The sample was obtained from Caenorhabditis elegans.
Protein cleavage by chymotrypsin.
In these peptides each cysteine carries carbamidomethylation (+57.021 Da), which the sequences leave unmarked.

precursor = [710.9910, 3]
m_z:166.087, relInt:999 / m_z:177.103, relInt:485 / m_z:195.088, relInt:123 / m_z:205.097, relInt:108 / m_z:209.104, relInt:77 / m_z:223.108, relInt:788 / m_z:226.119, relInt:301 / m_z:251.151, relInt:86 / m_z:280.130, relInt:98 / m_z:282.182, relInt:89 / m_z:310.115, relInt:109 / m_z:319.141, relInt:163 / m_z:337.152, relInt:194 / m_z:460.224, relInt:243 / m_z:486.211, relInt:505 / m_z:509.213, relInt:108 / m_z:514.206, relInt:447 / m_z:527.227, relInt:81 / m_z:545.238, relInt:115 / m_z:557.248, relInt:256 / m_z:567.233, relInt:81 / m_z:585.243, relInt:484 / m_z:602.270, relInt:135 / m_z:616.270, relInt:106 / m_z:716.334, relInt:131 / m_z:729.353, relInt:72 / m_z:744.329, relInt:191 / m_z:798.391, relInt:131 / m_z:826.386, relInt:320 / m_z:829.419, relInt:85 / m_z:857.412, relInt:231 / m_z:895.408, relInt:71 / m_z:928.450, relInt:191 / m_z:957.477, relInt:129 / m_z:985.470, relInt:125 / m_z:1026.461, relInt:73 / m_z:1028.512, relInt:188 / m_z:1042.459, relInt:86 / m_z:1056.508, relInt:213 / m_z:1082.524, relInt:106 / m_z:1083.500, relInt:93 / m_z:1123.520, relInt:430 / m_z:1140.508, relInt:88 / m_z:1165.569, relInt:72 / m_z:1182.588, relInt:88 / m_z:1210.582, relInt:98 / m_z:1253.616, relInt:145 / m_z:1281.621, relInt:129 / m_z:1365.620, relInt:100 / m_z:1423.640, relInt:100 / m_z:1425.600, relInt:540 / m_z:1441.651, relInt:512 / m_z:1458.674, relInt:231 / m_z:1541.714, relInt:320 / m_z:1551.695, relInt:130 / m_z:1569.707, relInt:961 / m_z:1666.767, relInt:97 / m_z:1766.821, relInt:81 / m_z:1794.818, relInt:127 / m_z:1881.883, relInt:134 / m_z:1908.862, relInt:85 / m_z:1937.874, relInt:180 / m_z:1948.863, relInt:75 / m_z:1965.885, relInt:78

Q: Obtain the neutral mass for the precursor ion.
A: The m/z less the proton mass (1.00728), all multiplied by 3, is 2129.951 Da.

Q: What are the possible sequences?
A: {"GFDGHAQISEQRDQPQGGGF": 0.99}

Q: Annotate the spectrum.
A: 166.087 = y1, 177.103 = a2, 195.088 = int. GH, 205.097 = b2, 209.104 = int. HA, 223.108 = y2, 226.119 = int. QP, 280.130 = y3, 310.115 = int. DGH, 319.141 = y4-H2O, 337.152 = y4, 486.211 = a5, 514.206 = b5, 545.238 = y6-NH3, 557.248 = a6, 567.233 = b6-H2O, 585.243 = b6, 798.391 = a8, 826.386 = b8, 895.408 = b9-H2O, 1042.459 = b10, 1423.640 = b13-H2O, 1441.651 = b13, 1541.714 = a14, 1551.695 = b14-H2O, 1569.707 = b14, 1666.767 = b15, 1766.821 = a16, 1794.818 = b16, 1908.862 = b18, 1948.863 = b19-NH3, 1965.885 = b19

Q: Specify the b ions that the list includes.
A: b2, b5, b6, b8, b10, b13, b14, b15, b16, b18 and b19.